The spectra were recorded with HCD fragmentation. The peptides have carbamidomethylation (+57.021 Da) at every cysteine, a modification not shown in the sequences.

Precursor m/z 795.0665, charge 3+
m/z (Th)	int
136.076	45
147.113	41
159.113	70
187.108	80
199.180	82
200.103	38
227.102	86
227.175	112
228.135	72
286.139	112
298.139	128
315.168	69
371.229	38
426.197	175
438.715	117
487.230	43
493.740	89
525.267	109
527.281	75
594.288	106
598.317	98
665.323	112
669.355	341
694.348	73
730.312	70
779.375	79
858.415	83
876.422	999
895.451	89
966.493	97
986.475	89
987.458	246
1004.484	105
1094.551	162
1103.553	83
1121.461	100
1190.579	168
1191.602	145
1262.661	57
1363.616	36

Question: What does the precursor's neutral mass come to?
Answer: From (m/z − 1.00728) × 3 we get 2382.178 Da.

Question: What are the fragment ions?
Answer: y7 = 876.422; b7 = 669.355; y8-NH3 = 987.458; int. PEAQ = 426.197; y10 = 1190.579; b11 = 1094.551; int. APE = 298.139; y7 2+ = 438.715; y5 = 665.323; b3 = 286.139; int. PEAQV = 525.267; y8 = 1004.484; b6 = 598.317; b10 = 966.493; b9 = 895.451; y8-H2O = 986.475; y8-H2O 2+ = 493.740; int. PE = 227.102; y7-H2O = 858.415; y9 = 1103.553; int. VS = 187.108; y6 = 779.375; b5 = 527.281; int. QV = 228.135; int. PNFQQD = 730.312; int. VS-CO = 159.113; int. QVS = 315.168; b13-H2O = 1262.661; int. QPNF = 487.230; y1 = 147.113; int. QA = 200.103

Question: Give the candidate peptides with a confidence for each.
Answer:
* LGDLQAAPEAQVSVQPNFQQDK (confident, 99%)

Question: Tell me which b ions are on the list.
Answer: b3, b5, b6, b7, b9, b10 and b11.

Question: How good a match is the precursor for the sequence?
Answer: Computed m/z 795.0678, giving -1.6 ppm error.

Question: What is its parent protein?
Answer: Prostaglandin-H2 D-isomerase (PTGDS, P41222), residues 17 to 38.